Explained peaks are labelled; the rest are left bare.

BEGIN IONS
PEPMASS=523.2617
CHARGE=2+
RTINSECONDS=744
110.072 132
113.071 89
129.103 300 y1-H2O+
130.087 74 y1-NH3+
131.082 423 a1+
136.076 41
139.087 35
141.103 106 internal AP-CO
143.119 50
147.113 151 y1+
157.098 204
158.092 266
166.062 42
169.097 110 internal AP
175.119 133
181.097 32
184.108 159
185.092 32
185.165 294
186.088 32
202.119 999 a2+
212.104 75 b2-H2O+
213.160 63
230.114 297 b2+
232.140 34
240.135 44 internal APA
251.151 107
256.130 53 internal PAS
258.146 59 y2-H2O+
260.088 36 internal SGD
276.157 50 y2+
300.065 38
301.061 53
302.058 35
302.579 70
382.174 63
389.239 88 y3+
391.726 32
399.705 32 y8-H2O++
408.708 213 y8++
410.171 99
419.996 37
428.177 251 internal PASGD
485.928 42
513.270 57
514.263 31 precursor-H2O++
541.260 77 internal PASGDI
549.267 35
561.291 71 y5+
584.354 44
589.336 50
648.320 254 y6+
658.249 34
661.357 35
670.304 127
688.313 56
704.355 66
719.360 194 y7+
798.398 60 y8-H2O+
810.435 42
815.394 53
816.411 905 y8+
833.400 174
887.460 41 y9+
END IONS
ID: (cam)-TAPASGDIEK
Conf.: fair
Other contenders: none
Observed mass: 1044.509 Da

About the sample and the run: The sample derives from Tenebrio molitor. Experimental condition: material: ovary; time: 1 days post-eclosion. The proteins had been digested by trypsin. Acquired on Q Exactive HF with HCD.